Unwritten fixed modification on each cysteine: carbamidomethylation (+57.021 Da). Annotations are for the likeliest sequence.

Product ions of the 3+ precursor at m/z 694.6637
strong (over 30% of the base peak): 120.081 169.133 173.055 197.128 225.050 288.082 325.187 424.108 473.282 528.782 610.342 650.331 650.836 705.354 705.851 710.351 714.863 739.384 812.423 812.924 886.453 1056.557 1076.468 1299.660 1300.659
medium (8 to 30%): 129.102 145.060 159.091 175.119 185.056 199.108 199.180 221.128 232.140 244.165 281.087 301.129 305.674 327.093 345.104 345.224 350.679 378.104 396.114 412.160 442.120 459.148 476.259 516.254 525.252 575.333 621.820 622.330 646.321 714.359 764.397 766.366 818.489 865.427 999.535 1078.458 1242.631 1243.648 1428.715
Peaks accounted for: 175.119: y1, 232.140: y2, 345.224: y3, 473.282: y5, 610.342: y6, 305.674: y6++, 739.384: y7, 886.453: y8, 999.535: y9, 1056.557: y10, 528.782: y10++, 1242.631: y11, 621.820: y11++, 1299.660: y12, 650.331: y12++, 714.359: y13++, 812.423: y15++, 173.055: b2, 288.082: b3, 345.104: b4, 459.148: b5, 705.354: y13-H2O++, 705.851: y13-NH3++, 327.093: b4-H2O, 442.120: b5-NH3, 145.060: a2, 169.133: internal-PV-CO, 197.128: internal-PV, 301.129: internal-GWG, 325.187: internal-PVQ, 120.081: imm(F), 159.091: imm(W), 622.330: y11++ isotope, 650.836: y12++ isotope, 714.863: y13++ isotope, 812.924: y15++ isotope, 1243.648: y11 isotope, 1300.659: y12 isotope
Peptide candidates:
1. DGDGNPVQGWGLFEHGALGR: 99%
Modified residues: none | Error: -1.1 ppm | Explained intensity: 73% | Cleavages seen: 16 of 19

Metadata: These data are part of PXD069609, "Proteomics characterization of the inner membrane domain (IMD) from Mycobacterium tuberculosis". The sample was obtained from Mycobacterium tuberculosis TBR27. Sample conditions: material: inner membrane domain fraction; medium: Middlebrook 7H9 with OADC. Proteolysis was carried out with trypsin. Spectra from Q Exactive.